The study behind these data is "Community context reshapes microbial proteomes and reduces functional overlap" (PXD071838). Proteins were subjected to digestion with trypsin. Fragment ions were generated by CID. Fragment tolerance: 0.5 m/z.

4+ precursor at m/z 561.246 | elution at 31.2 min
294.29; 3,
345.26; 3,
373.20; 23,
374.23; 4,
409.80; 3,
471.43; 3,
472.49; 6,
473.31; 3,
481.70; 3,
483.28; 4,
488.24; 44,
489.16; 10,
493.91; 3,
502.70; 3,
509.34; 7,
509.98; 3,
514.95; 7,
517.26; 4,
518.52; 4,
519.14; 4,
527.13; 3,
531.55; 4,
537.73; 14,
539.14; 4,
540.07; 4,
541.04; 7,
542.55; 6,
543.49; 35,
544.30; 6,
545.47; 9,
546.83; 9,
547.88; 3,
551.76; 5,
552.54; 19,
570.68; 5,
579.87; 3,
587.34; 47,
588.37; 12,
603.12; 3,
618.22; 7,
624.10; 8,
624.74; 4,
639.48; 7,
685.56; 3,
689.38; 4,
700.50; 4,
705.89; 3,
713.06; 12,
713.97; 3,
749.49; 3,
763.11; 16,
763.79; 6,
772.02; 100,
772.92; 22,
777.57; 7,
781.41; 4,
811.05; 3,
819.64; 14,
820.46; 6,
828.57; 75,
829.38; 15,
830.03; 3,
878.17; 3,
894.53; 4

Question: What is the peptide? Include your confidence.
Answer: STHM(ox)TDEM(ox)DKYGNIVDPEK, very high, 98%

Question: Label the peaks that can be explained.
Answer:
| m/z | ion |
|---|---|
| 373.20 | y3 |
| 488.24 | y4 |
| 587.34 | y5 |
| 700.50 | y6 |
| 713.06 | y12 2+ |
| 689.38 | b6 |
| 772.02 | b13 2+ |
| 828.57 | b14 2+ |
| 624.10 | b16 3+ |
| 374.23 | y3 iso1 |
| 489.16 | y4 iso1 |
| 588.37 | y5 iso1 |

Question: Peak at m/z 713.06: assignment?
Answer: The signal at m/z 713.06 corresponds to y12 2+, namely the last 12 residues (MDKYGNIVDPEK), charge 2+.

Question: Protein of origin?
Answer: Listeria/Bacterioides repeat-containing protein (SAMN02745229_03511, A0A1M6DFM6, Butyrivibrio fibrisolvens), residues 1267 to 1285.

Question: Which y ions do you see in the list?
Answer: y3, y4, y5, y6 and y12.

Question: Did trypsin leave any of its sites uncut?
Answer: 1 skipped, after K10.